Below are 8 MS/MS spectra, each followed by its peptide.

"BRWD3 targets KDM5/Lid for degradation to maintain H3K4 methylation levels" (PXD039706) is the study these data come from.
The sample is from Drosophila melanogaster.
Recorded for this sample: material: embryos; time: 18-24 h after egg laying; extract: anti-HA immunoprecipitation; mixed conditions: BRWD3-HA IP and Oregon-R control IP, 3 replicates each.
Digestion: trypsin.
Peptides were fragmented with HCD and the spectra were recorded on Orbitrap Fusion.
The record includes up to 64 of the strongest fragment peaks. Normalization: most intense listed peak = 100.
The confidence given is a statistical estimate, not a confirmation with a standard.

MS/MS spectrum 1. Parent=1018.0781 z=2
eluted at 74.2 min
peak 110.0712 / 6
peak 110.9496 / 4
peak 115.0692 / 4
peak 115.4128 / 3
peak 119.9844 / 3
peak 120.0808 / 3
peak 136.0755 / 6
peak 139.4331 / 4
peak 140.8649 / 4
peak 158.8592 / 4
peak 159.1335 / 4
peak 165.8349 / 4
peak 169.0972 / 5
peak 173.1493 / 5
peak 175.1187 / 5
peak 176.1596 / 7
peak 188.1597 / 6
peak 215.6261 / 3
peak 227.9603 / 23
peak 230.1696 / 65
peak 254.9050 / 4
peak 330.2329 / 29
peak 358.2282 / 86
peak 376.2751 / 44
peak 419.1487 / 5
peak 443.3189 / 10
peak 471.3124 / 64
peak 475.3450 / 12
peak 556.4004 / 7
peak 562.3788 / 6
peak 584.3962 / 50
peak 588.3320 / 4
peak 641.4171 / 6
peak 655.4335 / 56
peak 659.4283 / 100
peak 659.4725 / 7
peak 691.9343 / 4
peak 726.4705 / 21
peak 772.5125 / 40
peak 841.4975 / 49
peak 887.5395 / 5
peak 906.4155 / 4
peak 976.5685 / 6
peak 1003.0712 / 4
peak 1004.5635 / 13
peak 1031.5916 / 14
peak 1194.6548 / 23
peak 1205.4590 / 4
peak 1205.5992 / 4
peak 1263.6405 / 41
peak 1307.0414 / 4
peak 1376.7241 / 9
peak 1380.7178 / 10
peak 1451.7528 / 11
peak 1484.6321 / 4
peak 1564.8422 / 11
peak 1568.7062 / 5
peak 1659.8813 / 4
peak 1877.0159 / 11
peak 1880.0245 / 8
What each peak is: {"Y immonium": 136.08, "intact tag": 230.17, "a1": 330.23, "b1": 358.23, "y1": 376.28, "a2": 443.32, "b2": 471.31, "y2": 475.35, "a3": 556.40, "y3": 562.38, "b3": 584.40, "y4-H2O": 641.42, "b4": 655.43, "y4": 659.43, "b5": 726.47, "y5": 772.51, "b6": 841.50, "y6": 887.54, "a7": 976.57, "b7": 1004.56, "y8": 1031.59, "y9": 1194.65, "b10": 1263.64, "b11": 1376.72, "y11": 1380.72, "y12": 1451.75, "y13": 1564.84, "b14": 1659.88}
Proposed peptide: (+229.16)-QLLAADYGSDLPSVK(+229.16), probability 99%
Mods: a TMT 6/10/11-plex tag on the N-terminus and a TMT 6/10/11-plex tag on K15; Error: +0.7 ppm; Intensity explained: 83%; Cleavages seen: 13 of 14

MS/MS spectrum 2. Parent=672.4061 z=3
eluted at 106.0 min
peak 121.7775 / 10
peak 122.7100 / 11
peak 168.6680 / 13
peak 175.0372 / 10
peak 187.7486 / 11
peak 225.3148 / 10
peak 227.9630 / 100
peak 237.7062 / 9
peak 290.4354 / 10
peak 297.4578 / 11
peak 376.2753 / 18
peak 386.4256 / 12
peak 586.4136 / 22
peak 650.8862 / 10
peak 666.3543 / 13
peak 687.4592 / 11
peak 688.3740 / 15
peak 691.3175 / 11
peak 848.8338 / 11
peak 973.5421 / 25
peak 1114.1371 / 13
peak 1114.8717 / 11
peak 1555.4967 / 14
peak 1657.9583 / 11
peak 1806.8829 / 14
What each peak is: {"y1": 376.28, "y3": 586.41, "y4": 687.46, "b4": 688.37, "b7": 973.54}
Proposed peptide: (+229.16)-IDETLTALLETPLK(+229.16), probability 90%
Mods: a TMT 6/10/11-plex tag on the N-terminus and a TMT 6/10/11-plex tag on K14; Error: -0.1 ppm; Intensity explained: 22%; Cleavages seen: 5 of 13

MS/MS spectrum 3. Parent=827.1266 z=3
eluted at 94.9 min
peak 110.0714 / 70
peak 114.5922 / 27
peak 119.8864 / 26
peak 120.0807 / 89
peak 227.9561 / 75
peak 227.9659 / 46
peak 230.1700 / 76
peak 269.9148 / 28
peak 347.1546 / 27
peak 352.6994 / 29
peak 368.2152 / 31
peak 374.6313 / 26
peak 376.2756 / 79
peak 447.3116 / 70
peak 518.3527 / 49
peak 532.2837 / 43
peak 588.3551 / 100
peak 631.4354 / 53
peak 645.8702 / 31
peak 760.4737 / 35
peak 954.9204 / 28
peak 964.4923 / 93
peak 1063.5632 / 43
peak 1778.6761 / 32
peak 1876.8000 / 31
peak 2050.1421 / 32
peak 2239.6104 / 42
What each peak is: {"F immonium": 120.08, "intact tag": 230.17, "y1": 376.28, "y2": 447.31, "y3": 518.35, "b4": 588.36, "y4": 631.44, "y5": 760.47, "b7": 964.49, "b8": 1063.56}
Proposed peptide: (+229.16)-SGTIFDNVLITDDVELAAK(+229.16), probability 90%
Mods: a TMT 6/10/11-plex tag on the N-terminus and a TMT 6/10/11-plex tag on K19; Error: -1.8 ppm; Intensity explained: 52%; Cleavages seen: 8 of 18

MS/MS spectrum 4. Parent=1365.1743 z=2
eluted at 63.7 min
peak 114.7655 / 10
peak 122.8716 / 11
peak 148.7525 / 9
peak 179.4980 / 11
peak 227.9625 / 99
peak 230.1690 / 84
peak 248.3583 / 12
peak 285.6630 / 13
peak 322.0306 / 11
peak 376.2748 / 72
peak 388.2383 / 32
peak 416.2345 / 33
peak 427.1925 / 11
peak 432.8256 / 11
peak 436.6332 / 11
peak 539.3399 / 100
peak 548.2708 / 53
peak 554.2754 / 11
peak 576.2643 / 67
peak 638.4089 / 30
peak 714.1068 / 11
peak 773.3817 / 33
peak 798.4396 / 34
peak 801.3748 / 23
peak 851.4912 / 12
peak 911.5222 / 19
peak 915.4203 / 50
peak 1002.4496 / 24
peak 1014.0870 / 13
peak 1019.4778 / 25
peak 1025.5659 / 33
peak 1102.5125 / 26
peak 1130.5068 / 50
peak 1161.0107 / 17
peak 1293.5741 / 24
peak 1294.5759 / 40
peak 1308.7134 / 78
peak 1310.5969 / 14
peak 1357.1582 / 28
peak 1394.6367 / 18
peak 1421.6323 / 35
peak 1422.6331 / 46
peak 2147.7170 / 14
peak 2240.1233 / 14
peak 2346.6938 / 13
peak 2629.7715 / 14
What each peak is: {"intact tag": 230.17, "y1": 376.27, "a2": 388.24, "b2": 416.23, "internal PQNS": 427.19, "y2": 539.34, "a3": 548.27, "b3": 576.26, "y3": 638.41, "a5": 773.38, "y4": 798.44, "b5": 801.37, "y5": 911.52, "b6": 915.42, "b7": 1002.45, "y6": 1025.57, "a8": 1102.51, "b8": 1130.51, "b9": 1293.57, "y9": 1308.71, "b10": 1421.63, "b10 13C": 1422.63}
Proposed peptide: (+229.16)-GEC(+57.02)PQNSQYQPSVNLC(+57.02)VYK(+229.16), probability 99%
Mods: a TMT 6/10/11-plex tag on the N-terminus, carbamidomethylation on C3, carbamidomethylation on C16 and a TMT 6/10/11-plex tag on K19; Error: -0.5 ppm; Intensity explained: 68%; Cleavages seen: 14 of 18

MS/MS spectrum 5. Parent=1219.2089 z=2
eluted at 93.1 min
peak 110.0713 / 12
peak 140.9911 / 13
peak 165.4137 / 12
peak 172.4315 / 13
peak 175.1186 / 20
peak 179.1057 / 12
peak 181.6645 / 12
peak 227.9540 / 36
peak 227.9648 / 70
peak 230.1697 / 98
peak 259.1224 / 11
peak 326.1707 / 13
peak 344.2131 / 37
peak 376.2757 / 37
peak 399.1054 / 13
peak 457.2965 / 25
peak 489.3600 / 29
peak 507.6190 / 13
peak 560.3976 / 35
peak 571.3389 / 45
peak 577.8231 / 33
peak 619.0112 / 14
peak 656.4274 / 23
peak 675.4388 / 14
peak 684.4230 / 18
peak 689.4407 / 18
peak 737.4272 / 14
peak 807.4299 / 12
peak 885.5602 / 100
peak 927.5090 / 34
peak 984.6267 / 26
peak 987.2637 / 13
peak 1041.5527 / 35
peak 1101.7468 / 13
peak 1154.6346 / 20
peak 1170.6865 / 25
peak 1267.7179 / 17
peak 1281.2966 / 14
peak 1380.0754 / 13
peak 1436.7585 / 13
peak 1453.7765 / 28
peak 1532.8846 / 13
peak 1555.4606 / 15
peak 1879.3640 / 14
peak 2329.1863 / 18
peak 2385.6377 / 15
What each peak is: {"intact tag": 230.17, "internal PVE": 326.17, "b1": 344.21, "y1": 376.28, "b2": 457.30, "y2": 489.36, "y3": 560.40, "b3": 571.34, "a4": 656.43, "b4": 684.42, "y4": 689.44, "y6": 885.56, "b6": 927.51, "y7": 984.63, "b7": 1041.55, "b8": 1154.63, "y9": 1170.69, "b9": 1267.72, "b11-NH3": 1436.76, "b11": 1453.78}
Proposed peptide: (+229.16)-NLNLQDNLLADVPVEALK(+229.16), probability 99%
Mods: a TMT 6/10/11-plex tag on the N-terminus and a TMT 6/10/11-plex tag on K18; Error: +1.6 ppm; Intensity explained: 60%; Cleavages seen: 14 of 17

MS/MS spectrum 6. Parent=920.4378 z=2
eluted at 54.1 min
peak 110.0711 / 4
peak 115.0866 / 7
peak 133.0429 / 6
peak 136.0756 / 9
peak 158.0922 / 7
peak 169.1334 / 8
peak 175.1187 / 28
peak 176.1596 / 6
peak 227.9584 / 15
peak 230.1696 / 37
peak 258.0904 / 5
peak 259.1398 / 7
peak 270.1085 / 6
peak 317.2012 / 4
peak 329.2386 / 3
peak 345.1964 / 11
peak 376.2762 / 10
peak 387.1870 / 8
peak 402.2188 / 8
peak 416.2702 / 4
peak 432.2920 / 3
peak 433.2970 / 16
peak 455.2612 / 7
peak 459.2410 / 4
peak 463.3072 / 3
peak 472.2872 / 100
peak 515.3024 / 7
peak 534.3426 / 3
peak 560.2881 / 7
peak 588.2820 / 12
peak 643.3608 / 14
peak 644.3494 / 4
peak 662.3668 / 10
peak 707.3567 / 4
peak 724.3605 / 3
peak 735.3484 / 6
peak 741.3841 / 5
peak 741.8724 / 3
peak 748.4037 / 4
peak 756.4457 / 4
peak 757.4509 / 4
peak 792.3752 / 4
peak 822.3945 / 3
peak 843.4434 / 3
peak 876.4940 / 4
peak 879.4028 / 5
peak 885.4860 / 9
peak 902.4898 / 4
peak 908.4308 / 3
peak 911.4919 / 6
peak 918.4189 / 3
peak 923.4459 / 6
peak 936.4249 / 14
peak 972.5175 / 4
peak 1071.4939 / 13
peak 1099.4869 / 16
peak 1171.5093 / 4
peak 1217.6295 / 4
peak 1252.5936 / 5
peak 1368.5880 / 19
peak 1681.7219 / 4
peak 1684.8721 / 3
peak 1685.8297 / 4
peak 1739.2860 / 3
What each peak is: {"Y immonium": 136.08, "y1-NH3": 158.09, "y1": 175.12, "intact tag": 230.17, "y2-NH3": 259.14, "internal PGD": 270.11, "a1": 317.20, "b1": 345.20, "y4-NH3": 455.26, "b2": 459.24, "y4": 472.29, "a3": 560.29, "b3": 588.28, "a4": 707.36, "y7-NH3": 724.36, "b4": 735.35, "y7": 741.38, "b5": 792.38, "b6": 879.40, "a7": 908.43, "b7-H2O": 918.42, "b7": 936.42, "a8": 1071.49, "b8": 1099.49, "y12": 1252.59, "b11": 1368.59}
Proposed peptide: (+229.16)-DNEFGSGYPGDPVTR, probability 99%
Mods: a TMT 6/10/11-plex tag on the N-terminus; Error: -1.5 ppm; Intensity explained: 61%; Cleavages seen: 10 of 14

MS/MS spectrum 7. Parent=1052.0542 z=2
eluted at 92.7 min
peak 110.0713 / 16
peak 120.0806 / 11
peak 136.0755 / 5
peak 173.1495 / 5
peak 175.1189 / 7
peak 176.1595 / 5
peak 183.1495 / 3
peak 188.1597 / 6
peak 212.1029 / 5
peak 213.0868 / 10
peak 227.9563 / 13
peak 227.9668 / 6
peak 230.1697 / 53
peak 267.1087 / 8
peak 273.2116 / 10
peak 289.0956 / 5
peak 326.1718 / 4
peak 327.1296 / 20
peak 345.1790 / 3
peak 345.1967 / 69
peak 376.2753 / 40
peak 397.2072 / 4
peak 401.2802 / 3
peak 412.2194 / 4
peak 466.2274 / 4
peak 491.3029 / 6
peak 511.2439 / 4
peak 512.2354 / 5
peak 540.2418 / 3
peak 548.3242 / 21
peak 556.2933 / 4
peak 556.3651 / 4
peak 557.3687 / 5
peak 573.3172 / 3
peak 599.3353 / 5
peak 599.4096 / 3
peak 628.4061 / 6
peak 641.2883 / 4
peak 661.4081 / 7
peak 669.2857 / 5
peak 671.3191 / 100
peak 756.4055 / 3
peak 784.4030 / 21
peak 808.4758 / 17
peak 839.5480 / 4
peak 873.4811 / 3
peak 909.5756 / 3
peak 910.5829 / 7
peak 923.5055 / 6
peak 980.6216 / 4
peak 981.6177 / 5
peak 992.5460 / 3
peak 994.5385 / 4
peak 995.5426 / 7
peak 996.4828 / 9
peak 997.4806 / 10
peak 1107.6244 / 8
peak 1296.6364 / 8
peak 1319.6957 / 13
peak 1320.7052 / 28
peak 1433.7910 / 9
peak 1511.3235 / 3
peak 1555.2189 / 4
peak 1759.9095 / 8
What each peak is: {"F immonium": 120.08, "internal PN": 212.10, "internal PD": 213.09, "intact tag": 230.17, "internal DIP": 326.17, "internal PND": 327.13, "b1": 345.20, "y1": 376.28, "internal PDIA": 397.21, "y2": 491.30, "internal PDIAD": 512.24, "y3": 548.32, "b3": 556.29, "y4": 661.41, "b4": 671.32, "a5": 756.41, "b5": 784.40, "y5": 808.48, "y6": 923.51, "y7": 994.54, "b7": 996.48, "b7 13C": 997.48, "y8": 1107.62, "y10": 1319.70}
Proposed peptide: (+229.16)-DPNDIPDIADFLGDK(+229.16), probability 99%
Mods: a TMT 6/10/11-plex tag on the N-terminus and a TMT 6/10/11-plex tag on K15; Error: +0.0 ppm; Intensity explained: 65%; Cleavages seen: 12 of 14

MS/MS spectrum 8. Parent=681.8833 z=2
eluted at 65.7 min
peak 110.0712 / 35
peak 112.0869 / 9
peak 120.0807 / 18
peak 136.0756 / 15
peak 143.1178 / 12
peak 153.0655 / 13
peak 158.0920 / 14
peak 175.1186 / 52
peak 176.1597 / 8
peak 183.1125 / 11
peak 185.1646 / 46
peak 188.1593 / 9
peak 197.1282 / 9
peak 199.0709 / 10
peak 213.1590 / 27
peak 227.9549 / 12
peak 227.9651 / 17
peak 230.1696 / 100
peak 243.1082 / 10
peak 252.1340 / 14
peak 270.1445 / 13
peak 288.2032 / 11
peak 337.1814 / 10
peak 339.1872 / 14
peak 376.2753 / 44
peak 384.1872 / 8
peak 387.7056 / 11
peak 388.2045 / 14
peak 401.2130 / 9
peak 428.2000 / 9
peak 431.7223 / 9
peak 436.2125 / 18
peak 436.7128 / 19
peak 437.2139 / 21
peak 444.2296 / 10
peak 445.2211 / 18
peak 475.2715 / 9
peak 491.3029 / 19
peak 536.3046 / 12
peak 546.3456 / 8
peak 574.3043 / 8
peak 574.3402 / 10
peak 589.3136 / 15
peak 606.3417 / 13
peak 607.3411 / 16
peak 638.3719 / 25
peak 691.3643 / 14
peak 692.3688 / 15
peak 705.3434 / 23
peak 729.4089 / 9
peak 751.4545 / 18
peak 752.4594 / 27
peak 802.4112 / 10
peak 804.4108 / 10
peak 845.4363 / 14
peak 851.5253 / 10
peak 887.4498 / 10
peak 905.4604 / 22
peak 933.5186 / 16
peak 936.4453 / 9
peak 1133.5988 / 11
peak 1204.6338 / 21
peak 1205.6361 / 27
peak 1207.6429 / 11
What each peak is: {"R-NH3 immonium": 112.09, "y1-NH3": 158.09, "y1": 175.12, "intact tag": 230.17, "b4": 574.30, "b5": 705.34, "b6": 804.41, "b7-H2O": 887.45, "b7": 905.46, "y9": 933.52}
Proposed peptide: (+229.16)-AEGSMVTLLGR, probability 90%
Mods: a TMT 6/10/11-plex tag on the N-terminus; Error: -1.4 ppm; Intensity explained: 24%; Cleavages seen: 6 of 10